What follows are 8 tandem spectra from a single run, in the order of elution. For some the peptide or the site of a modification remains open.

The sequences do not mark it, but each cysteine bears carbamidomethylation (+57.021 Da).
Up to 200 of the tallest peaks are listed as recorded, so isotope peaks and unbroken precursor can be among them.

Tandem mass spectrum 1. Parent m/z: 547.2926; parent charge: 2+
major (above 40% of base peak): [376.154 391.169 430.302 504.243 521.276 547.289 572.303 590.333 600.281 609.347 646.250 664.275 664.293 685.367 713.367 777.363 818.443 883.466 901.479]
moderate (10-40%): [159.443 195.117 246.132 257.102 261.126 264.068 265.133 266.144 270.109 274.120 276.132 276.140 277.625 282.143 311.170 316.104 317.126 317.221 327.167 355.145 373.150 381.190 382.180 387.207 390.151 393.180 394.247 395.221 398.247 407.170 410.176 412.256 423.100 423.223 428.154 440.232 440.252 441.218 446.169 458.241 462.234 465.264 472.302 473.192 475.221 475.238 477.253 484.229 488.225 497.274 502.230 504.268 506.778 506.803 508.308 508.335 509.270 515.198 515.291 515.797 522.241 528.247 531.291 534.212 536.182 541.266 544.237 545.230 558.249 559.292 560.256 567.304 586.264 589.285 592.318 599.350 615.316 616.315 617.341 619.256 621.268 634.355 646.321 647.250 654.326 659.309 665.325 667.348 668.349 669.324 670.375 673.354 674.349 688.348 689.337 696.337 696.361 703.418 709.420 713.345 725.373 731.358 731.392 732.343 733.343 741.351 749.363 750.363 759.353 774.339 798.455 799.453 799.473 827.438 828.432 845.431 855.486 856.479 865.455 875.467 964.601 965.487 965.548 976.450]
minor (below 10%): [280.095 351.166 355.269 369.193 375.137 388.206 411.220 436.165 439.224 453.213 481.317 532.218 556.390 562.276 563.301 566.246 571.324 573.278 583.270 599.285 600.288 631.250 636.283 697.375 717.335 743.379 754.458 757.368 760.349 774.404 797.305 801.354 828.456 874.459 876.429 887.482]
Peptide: KM(+15.99)DLCLLGK 0.99
Interpreted peaks: 276.132 is b2, 317.221 is y3, 327.167 is b3-CH4SO, 373.150 is b3-H2O, 376.154 is int M(+15.99)DL, 387.207 is int LCL, 391.169 is b3, 430.302 is y4, 440.252 is b4-CH4SO, 502.230 is int DLCL, 504.243 is b4, 515.291 is precursor-CH4SO++, 515.797 is precursor-CH4SO++ iso1, 536.182 is int M(+15.99)DLC, 547.289 is precursor++, 590.333 is y5, 600.281 is b5-CH4SO, 636.283 is a5, 664.275 is b5, 703.418 is y6, 713.367 is b6-CH4SO, 749.363 is a6, 759.353 is b6-H2O, 777.363 is b6, 818.443 is y7, 883.466 is b8-CH4SO, 901.479 is y8-CH4SO, 965.487 is y8

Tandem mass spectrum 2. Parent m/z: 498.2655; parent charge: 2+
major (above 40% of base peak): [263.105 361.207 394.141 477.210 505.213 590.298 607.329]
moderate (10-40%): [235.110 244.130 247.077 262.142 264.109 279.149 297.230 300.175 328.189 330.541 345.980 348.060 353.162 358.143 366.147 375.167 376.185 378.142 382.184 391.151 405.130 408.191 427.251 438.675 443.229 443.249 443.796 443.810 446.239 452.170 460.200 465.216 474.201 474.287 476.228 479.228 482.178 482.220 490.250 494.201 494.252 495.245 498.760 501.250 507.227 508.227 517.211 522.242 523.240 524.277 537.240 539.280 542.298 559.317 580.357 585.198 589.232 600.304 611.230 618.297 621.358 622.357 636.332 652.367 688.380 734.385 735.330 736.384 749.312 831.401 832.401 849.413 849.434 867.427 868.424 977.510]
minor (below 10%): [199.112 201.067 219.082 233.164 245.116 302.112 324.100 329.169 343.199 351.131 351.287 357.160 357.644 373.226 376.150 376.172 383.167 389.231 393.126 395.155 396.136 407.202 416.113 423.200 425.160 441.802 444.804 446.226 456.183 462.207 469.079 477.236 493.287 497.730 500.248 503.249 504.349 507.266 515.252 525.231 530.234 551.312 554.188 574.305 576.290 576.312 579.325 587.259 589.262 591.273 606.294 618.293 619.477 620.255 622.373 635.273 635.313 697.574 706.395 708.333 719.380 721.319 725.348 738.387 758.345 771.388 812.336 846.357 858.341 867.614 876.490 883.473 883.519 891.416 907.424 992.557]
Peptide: KMDFIVDK 0.99
Interpreted peaks: 244.130 is y2-H2O, 245.116 is y2-NH3, 262.142 is y2, 343.199 is y3-H2O, 357.160 is b3-H2O, 358.143 is b3-NH3, 361.207 is y3, 375.167 is b3, 376.172 is b3 iso1, 376.185 is int DFI, 394.141 is int MDF, 474.287 is y4, 505.213 is b4-NH3, 507.227 is int MDFI, 522.242 is b4, 607.329 is a5, 618.297 is b5-NH3, 621.358 is y5, 635.313 is b5, 706.395 is a6, 734.385 is b6, 736.384 is y6, 831.401 is b7-H2O, 832.401 is b7-H2O iso1, 849.413 is b7, 867.427 is y7, 868.424 is y7 iso1

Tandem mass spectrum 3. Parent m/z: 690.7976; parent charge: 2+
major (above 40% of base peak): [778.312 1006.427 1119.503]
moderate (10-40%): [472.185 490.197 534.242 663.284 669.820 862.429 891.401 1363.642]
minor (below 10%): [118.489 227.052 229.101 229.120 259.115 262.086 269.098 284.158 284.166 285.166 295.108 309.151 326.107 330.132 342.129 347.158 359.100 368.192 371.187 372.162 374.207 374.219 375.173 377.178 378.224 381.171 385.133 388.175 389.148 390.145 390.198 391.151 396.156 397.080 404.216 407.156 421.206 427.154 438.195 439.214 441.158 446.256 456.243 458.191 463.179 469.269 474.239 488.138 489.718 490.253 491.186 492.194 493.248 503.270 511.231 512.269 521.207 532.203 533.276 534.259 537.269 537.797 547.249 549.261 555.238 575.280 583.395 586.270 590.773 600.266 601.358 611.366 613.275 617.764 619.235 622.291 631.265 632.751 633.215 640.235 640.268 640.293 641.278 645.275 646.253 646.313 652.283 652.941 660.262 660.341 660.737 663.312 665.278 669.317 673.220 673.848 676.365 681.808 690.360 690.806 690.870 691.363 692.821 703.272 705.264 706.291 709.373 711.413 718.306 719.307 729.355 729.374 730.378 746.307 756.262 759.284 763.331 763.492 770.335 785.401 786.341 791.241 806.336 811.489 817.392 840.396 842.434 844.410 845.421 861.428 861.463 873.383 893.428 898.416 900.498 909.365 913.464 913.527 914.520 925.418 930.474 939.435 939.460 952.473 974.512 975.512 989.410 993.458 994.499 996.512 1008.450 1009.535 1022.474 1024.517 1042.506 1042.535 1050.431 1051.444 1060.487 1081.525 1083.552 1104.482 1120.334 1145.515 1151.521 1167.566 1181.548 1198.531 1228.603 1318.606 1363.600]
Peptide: TCLDIDECAAGR 0.99
Interpreted peaks: 229.120 is int LD, 262.086 is b2, 285.166 is y3-H2O, 374.219 is y4, 375.173 is b3, 389.148 is int CLD, 472.185 is b4-H2O, 490.197 is b4, 534.242 is y5, 631.265 is y11-H2O++, 640.268 is y11++, 645.275 is y6-H2O, 646.253 is y6-NH3, 663.284 is y6, 718.306 is b6, 719.307 is b6 iso1, 778.312 is y7, 873.383 is y8-H2O, 891.401 is y8, 989.410 is y9-NH3, 1006.427 is y9, 1119.503 is y10

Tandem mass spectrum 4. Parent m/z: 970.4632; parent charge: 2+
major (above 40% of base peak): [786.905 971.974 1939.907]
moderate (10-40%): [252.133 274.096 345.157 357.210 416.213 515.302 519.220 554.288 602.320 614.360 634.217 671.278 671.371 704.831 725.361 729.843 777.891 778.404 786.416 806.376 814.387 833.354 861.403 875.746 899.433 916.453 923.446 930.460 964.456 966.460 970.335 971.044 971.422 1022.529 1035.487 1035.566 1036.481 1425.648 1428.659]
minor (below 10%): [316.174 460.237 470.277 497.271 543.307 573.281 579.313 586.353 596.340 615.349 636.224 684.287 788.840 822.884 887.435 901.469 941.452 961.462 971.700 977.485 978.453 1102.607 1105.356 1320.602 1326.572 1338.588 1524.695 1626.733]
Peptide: SAGVTVVGM(+15.99)SAGASM(+15.99)DALQR 0.90
Interpreted peaks: 357.210 is int GVTV, 416.213 is b5, 470.277 is y4-NH3, 497.271 is b6-H2O, 586.353 is a7, 596.340 is b7-H2O, 602.320 is y5, 614.360 is b7, 671.371 is b8, 887.435 is b10-H2O, 961.462 is precursor-H2O++, 964.456 is y9, 1035.487 is y10, 1320.602 is b15-H2O, 1326.572 is y13, 1338.588 is b15, 1425.648 is y14, 1524.695 is b17, 1939.907 is precursor

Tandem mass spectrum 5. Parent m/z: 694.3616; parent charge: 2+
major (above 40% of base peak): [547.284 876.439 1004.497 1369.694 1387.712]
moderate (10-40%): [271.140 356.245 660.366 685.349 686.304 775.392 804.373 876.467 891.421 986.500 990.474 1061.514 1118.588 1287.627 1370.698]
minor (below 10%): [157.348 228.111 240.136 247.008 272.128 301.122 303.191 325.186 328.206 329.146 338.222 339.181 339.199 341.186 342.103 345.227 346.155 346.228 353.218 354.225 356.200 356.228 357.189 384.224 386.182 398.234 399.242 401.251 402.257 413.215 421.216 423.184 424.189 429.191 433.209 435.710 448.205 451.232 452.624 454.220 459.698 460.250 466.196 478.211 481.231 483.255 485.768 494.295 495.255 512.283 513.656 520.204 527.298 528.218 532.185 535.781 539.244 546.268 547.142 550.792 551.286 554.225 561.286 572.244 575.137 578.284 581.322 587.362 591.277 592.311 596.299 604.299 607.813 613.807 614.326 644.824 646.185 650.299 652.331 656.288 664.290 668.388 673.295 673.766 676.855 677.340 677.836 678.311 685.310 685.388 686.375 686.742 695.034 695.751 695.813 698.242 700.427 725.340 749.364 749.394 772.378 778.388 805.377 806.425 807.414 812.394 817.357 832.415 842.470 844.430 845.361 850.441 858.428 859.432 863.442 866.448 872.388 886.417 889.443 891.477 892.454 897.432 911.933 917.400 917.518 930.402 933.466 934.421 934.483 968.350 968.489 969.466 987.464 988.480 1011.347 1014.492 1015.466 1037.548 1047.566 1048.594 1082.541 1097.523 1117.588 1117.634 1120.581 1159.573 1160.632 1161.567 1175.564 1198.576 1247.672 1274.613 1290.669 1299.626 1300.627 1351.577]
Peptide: VGNLQTDLSDGLR 0.99
Interpreted peaks: 271.140 is b3, 345.227 is y3, 346.228 is y3 iso1, 356.228 is a4, 384.224 is b4, 413.215 is int GNLQ, 460.250 is y4, 495.255 is b5-NH3, 512.283 is b5, 547.284 is y5, 550.792 is y10-NH3++, 596.299 is b6-NH3, 607.813 is y11-NH3++, 644.824 is y12++, 660.366 is y6, 685.349 is precursor-H2O++, 775.392 is y7, 858.428 is y8-H2O, 876.439 is y8, 986.500 is y9-H2O, 987.464 is y9-NH3, 1004.497 is y9, 1117.588 is y10, 1387.712 is precursor

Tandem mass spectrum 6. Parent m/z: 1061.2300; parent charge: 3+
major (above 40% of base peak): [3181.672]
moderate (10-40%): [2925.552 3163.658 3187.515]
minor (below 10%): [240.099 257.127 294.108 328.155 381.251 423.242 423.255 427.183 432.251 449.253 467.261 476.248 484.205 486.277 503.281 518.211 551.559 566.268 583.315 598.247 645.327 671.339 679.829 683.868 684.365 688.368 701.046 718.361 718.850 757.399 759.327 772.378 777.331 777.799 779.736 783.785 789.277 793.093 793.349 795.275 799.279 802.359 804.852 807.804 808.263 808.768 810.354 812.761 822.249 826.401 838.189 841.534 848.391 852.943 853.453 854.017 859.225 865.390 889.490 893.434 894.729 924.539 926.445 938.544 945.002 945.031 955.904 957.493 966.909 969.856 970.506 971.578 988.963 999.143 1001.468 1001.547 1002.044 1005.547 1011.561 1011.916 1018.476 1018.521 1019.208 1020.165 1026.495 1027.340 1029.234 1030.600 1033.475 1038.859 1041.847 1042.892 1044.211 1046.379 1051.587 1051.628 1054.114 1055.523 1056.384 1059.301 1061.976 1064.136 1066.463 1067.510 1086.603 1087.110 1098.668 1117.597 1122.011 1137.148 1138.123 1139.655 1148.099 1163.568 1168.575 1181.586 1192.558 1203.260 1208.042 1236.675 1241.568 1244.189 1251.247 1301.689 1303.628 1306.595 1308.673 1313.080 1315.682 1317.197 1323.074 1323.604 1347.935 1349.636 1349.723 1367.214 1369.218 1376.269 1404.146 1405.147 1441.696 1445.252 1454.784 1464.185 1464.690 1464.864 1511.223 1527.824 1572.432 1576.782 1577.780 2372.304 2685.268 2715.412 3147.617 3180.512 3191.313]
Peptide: QQPLDNNVTGIIALKPAVYEEVQQTPSTK 0.60
Interpreted peaks: 240.099 is b2-NH3, 257.127 is b2, 449.253 is b4-H2O, 467.261 is b4, 772.378 is y7-NH3, 793.349 is b7-NH3, 852.943 is y15++, 853.453 is y15++ iso1, 945.002 is y17++, 1001.547 is y18++, 1002.044 is y18++ iso1, 1067.510 is b10, 1086.603 is y20++, 1087.110 is y20++ iso1, 1163.568 is b11-NH3, 1367.214 is b25-NH3++, 1454.784 is y27-NH3++, 1576.782 is y14, 1577.780 is y14 iso1, 2372.304 is y22, 2715.412 is y25, 2925.552 is y27, 3181.672 is precursor

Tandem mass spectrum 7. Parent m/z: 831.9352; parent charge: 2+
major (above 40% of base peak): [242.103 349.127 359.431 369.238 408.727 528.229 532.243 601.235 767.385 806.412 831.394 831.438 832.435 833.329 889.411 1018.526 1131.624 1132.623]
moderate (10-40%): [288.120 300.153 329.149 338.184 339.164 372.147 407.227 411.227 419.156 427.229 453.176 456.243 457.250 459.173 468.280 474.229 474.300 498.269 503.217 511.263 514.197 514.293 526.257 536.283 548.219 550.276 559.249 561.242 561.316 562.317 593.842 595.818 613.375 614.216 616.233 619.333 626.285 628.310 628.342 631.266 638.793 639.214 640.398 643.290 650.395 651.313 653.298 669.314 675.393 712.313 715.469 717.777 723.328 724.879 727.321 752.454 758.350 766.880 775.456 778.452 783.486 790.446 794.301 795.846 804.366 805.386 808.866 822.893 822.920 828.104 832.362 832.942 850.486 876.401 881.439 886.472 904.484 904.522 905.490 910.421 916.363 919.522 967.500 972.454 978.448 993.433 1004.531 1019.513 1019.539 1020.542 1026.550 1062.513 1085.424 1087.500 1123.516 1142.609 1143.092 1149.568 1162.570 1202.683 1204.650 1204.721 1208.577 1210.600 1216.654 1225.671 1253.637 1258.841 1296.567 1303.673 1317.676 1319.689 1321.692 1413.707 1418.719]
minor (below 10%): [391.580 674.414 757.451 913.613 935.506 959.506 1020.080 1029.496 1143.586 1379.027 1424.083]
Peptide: LMTDAINETILLCR 0.90
Interpreted peaks: 532.243 is b5, 561.316 is y4, 562.317 is y4 iso1, 757.451 is y6-H2O, 766.880 is y13-NH3++, 767.385 is y13-NH3++ iso1, 775.456 is y6, 822.920 is precursor-H2O++, 886.472 is y7-H2O, 904.484 is y7, 905.490 is y7 iso1, 1018.526 is y8, 1131.624 is y9, 1132.623 is y9 iso1, 1317.676 is y11, 1418.719 is y12

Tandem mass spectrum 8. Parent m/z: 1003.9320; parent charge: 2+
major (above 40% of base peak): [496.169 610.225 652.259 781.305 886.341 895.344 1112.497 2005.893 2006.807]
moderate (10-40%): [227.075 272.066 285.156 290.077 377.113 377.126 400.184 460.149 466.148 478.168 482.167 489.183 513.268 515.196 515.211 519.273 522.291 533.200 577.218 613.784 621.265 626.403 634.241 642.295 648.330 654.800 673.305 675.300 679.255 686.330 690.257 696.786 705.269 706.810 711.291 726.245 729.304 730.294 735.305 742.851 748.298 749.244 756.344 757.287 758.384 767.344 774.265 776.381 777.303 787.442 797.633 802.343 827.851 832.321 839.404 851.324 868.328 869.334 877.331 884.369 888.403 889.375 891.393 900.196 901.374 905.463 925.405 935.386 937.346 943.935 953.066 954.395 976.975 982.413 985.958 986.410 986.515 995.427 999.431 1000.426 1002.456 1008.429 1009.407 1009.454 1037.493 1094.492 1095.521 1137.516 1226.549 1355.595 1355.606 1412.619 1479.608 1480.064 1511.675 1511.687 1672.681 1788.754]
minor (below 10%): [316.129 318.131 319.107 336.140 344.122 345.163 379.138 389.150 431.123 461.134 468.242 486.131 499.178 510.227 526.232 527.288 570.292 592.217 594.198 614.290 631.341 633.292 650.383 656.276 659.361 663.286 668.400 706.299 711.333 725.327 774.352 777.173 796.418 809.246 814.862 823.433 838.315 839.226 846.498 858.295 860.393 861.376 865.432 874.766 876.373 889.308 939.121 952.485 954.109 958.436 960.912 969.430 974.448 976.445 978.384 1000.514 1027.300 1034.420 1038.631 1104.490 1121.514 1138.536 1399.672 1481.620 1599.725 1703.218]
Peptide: CASYQFEILNEGVCEST 0.99
Interpreted peaks: 290.077 is int CE, 318.131 is y3-H2O, 319.107 is b3, 336.140 is y3, 377.113 is int CES, 389.150 is int VCE, 400.184 is int NEGV, 478.168 is y4-H2O, 482.167 is b4, 496.169 is y4, 526.232 is int SYQF, 577.218 is y5-H2O, 592.217 is b5-H2O, 610.225 is b5, 634.241 is y6-H2O, 652.259 is y6, 729.304 is a6, 757.287 is b6, 781.305 is y7, 868.328 is b7-H2O, 877.331 is y8-H2O, 886.341 is b7, 895.344 is y8, 982.413 is b8-NH3, 995.427 is precursor-NH3++, 999.431 is b8, 1000.426 is b8 iso1, 1008.429 is y9, 1094.492 is b9-H2O, 1104.490 is y10-NH3, 1112.497 is b9, 1121.514 is y10, 1226.549 is b10, 1355.595 is b11, 1412.619 is b12, 1511.687 is b13

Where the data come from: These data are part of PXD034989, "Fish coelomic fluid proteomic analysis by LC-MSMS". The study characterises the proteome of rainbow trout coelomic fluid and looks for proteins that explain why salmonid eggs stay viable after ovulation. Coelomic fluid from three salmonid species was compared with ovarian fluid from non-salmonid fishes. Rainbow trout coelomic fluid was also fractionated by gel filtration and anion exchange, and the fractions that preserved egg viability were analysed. For digestion, trypsin was used. Measured on timsTOF Pro.